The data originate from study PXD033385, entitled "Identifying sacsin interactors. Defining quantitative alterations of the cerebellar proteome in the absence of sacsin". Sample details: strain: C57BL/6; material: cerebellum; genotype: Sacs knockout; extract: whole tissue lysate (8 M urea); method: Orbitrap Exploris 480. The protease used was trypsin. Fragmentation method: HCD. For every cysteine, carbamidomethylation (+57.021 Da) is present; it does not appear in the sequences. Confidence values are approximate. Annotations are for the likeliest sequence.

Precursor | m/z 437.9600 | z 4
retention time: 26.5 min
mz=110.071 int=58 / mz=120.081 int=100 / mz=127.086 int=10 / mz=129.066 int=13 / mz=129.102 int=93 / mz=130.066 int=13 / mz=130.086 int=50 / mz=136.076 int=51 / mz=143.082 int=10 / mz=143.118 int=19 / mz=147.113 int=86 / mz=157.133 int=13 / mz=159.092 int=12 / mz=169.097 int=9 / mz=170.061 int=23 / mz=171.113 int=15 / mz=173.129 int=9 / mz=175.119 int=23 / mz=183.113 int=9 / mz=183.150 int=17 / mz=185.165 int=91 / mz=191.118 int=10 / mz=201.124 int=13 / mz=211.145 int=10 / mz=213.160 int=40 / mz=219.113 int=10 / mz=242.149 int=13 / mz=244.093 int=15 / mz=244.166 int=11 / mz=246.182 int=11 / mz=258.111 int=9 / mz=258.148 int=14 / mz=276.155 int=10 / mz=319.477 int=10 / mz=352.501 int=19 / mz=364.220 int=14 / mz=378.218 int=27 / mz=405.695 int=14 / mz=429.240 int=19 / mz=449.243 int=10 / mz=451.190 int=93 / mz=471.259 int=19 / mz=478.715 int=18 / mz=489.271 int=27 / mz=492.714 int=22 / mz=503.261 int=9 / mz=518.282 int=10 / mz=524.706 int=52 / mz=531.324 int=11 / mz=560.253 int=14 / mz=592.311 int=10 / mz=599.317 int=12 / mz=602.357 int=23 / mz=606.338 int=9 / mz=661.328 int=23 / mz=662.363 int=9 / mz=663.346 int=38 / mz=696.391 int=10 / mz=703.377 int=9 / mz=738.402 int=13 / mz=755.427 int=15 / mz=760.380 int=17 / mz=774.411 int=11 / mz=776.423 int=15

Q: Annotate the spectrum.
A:
m/z 147.113: y1+ +K
m/z 246.182: y2+ +V
m/z 489.271: y4+ +EN
m/z 602.357: y5+ +L
m/z 219.113: b2+ +AF
m/z 451.190: b7++
m/z 524.706: b8++ +M[+15.9949]
m/z 129.102: y1-H2O+
m/z 130.086: y1-NH3+
m/z 471.259: y4-H2O+
m/z 191.118: a2+
m/z 110.071: H immonium
m/z 120.081: F immonium

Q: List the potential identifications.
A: AFDRHCNM[+15.9949]VLENVK
Probability: 99%

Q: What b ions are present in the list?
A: b2, b7 and b8.

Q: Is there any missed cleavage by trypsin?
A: 1 missed, following R4.

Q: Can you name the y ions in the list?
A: y1, y2, y4 and y5.

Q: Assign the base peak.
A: The signal at m/z 120.081 corresponds to F immonium, namely the immonium ion of phenylalanine.